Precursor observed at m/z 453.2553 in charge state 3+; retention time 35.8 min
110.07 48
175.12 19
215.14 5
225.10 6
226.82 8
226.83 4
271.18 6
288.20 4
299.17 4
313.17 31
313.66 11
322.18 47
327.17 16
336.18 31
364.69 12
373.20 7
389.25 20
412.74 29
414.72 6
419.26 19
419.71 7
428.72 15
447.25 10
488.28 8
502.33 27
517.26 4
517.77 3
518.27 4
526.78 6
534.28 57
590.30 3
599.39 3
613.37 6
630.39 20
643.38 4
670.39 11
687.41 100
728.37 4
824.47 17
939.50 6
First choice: (tmtpro)-NN(deam)HGQITIR (98%)
Modifications: a TMTpro tag on the N-terminus and deamidation on N2
Formula: C51[13C]7H97N17[15N]2O18
Matched intensity: 78%
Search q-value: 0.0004
Source protein: Large ribosomal subunit protein uL2 (rplB, Q6MJ17)
Organism: Bdellovibrio bacteriovorus
Measured neutral mass: 1356.744 Da
Fragment assignments: 110.07 is H immonium; 175.12 is y1; 215.14 is internal IT; 271.18 is y2-17; 288.20 is y2; 299.17 is internal GQI; 327.17 is b3-18^2; 336.18 is b3^2; 364.69 is b4^2; 389.25 is y3; 412.74 is y7^2; 419.26 is b1; 419.71 is b5-18^2; 428.72 is b5^2; 447.25 is precursor-18^3; 502.33 is y4; 517.26 is b2-17; 526.78 is b7-18^2; 534.28 is b2; 613.37 is y5-17; 630.39 is y5; 670.39 is y6-17; 687.41 is y6; 728.37 is b4; 824.47 is y7; 939.50 is y8

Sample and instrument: Digestion: trypsin. The peptides were measured on Orbitrap Fusion Lumos.